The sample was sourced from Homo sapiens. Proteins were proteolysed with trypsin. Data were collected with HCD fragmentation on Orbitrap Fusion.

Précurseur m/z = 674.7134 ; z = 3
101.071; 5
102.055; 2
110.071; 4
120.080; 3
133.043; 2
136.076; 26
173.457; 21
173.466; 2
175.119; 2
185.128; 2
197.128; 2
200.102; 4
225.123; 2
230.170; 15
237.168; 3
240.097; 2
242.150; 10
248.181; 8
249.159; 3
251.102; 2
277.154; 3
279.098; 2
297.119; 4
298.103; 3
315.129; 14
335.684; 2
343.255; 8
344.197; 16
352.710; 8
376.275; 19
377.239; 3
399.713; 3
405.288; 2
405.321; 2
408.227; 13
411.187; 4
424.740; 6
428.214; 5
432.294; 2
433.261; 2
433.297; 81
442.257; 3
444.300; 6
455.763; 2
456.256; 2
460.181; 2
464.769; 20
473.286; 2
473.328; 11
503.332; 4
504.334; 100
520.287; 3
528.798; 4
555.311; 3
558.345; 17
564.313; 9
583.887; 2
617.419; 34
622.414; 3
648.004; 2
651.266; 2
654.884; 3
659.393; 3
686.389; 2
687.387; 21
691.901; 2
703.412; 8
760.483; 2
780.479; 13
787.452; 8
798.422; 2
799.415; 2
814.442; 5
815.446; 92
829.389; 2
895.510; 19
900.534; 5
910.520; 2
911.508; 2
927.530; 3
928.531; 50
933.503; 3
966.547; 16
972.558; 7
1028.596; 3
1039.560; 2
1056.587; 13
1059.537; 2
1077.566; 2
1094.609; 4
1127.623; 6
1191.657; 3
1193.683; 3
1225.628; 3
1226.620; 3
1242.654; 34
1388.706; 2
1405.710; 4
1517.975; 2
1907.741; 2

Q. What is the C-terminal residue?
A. Lysine (K).

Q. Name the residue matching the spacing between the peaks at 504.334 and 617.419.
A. Subtraction gives 113.085, which matches the residue mass of leucine or isoleucine (L/I) (113.084).

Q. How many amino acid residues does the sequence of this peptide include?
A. 14 residues in total.

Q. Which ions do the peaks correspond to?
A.
mz,ion
376.275,y1 +K(+229.16)
433.297,y2 +G
504.334,y3 +A
617.419,y4 +L
780.479,y5 +Y
895.510,y6 +D
966.547,y7 +A
1094.609,y8 +Q
343.255,b1 +(+229.16)-I
444.300,b2 +T
558.345,b3 +N
687.387,b4 +E
815.446,b5 +Q
928.531,b6 +L
1056.587,b7 +Q
1127.623,b8 +A
1242.654,b9 +D
1405.710,b10 +Y
798.422,b5-NH3
910.520,b6-H2O
911.508,b6-NH3
1039.560,b7-NH3
1225.628,b9-NH3
659.393,a4
787.452,a5
900.534,a6
1028.596,a7
185.128,internal LA
200.102,internal QA
242.150,internal QL
249.159,internal YL-CO
251.102,internal DY-CO
277.154,internal YL
279.098,internal DY
315.129,internal QAD
428.214,internal LQAD
101.071,imm(Q)
102.055,imm(E)
136.076,imm(Y)
230.170,tag ion

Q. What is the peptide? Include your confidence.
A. (+229.16)-ITNEQLQADYLAGK(+229.16) (0.99)

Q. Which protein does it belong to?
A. Cilia- and flagella-associated protein 263 (CFAP263, Q9H0I3), residues 364 to 377.

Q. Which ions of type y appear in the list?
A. y1, y2, y3, y4, y5, y6, y7 and y8.

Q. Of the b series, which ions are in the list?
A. b1, b2, b3, b4, b5, b6, b7, b8, b9 and b10.

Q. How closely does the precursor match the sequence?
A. Calculated m/z 674.7139 implies an error of -0.8 ppm.